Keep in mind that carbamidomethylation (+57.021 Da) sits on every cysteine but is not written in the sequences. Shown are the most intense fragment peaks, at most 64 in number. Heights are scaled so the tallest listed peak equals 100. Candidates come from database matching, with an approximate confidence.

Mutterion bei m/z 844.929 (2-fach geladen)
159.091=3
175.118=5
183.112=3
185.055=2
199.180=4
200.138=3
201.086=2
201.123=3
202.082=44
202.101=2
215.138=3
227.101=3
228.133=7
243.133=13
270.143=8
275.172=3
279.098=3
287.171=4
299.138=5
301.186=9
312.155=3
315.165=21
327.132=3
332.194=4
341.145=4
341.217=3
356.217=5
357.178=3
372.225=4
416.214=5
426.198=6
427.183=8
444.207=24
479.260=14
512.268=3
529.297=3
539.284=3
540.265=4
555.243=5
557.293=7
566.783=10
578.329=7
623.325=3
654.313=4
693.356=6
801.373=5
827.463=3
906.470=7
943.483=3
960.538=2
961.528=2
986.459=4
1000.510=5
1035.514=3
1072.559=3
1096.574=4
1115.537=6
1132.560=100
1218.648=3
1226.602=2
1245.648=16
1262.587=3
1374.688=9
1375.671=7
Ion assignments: 275.172: y2 +QK | 332.194: y3 +G | 479.260: y4 +F | 578.329: y5 +V | 693.356: y6 +D | 906.470: y8 +NV | 1035.514: y9 +E | 1132.560: y10 +P | 566.783: y10²⁺ | 1245.648: y11 +L | 623.325: y11²⁺ | 1374.688: y12 +E | 202.082: b2 +SN | 315.165: b3 +I | 444.207: b4 +E | 557.293: b5 +L | 1115.537: y10-NH3 | 185.055: b2-NH3 | 426.198: b4-H2O | 427.183: b4-NH3 | 539.284: b5-H2O | 540.265: b5-NH3 | 287.171: a3 | 416.214: a4 | 529.297: a5 | 200.138: internal-NI-CO | 215.138: internal-IE-CO | 227.101: internal-PE | 228.133: internal-NI | 243.133: internal-IE | 341.145: internal-PEN | 356.217: internal-IEL | 357.178: internal-NIE | 555.243: internal-PENVD | 654.313: internal-PENVDV
Shortlist:
1. SNIELPENVDVFGQK (prob. 0.99)
Chemical formula: C74H117N19O26
Intensity explained: 77%
Bonds covered: 11 of 14
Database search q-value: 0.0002
Observed mass: 1687.843 Da

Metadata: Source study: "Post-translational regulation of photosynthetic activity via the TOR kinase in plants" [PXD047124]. Species: Nicotiana benthamiana. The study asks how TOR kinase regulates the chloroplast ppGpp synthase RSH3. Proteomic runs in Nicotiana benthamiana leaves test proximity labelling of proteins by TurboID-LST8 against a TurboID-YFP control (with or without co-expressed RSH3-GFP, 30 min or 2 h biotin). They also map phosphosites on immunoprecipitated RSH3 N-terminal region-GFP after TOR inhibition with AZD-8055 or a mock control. The sample: material: leaf; treatment: biotin labelling; time: 2 h; extract: streptavidin enrichment of biotinylated proteins. Proteins were cut into peptides with trypsin. Fragmentation by HCD; spectra measured on Q Exactive.